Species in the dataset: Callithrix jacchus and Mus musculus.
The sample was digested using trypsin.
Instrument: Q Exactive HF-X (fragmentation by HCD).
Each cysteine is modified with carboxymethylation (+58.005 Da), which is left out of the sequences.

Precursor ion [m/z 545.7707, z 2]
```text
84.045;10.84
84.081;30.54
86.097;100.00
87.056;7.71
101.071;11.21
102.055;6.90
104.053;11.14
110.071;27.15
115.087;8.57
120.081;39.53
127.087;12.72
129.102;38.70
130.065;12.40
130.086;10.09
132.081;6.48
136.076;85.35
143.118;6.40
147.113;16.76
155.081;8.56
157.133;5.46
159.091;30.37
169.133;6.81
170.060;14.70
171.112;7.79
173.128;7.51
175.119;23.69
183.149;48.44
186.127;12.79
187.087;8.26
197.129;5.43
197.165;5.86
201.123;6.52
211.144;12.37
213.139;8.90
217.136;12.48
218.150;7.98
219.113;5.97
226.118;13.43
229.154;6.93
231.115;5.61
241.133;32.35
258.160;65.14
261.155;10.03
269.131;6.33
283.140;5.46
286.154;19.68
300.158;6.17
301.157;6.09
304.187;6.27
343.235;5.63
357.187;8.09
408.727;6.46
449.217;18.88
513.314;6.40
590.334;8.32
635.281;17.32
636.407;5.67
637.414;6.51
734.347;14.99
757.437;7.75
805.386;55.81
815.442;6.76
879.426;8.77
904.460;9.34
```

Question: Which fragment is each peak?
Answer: y1 (175.12), y3 (449.22), y5 (635.28), y6 (734.35), y7 (805.39), y8 (904.46), b2 (286.15), a2 (258.16), int(ADI) (300.16), Imm-L/I (86.10), Imm-W (159.09)

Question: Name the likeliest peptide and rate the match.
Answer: WVAVADICR
Confidence in the match: almost certain

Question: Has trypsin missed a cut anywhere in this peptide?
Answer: Zero.

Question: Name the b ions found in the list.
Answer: b2.

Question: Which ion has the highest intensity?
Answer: It is Imm-L/I at m/z 86.097: the immonium ion of leucine or isoleucine.